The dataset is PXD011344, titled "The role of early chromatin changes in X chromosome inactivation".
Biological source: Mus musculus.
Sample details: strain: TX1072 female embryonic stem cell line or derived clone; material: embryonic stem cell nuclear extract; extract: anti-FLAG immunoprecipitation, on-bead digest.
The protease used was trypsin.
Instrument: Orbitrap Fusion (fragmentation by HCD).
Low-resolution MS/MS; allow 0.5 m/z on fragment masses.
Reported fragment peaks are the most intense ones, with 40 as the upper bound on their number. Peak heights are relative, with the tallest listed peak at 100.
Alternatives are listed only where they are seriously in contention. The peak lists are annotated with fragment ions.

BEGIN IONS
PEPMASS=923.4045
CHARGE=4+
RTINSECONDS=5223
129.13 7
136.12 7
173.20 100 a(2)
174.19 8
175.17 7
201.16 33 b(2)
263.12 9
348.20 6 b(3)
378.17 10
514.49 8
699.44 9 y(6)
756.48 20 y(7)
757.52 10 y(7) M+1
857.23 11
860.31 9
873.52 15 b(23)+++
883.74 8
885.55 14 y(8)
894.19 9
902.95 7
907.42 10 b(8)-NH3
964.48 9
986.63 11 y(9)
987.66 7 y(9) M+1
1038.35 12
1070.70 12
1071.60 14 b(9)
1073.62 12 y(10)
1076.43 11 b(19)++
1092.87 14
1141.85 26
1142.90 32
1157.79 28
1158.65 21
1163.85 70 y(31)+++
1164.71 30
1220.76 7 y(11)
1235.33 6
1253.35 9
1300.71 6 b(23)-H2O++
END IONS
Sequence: TVM(ox)DDFAQFLDTC(diox)CKAADKDTCFSTEGPNLVTR (unlikely) / TVM(ox)DDFAQFLDTCC(diox)KAADKDTCFSTEGPNLVTR (unlikely) / TVM(ox)DDFAQFLDTCCKAADKDTC(diox)FSTEGPNLVTR (unlikely)
Positional isomers that this scan does not fully resolve.
Measured neutral mass: 3689.589 Da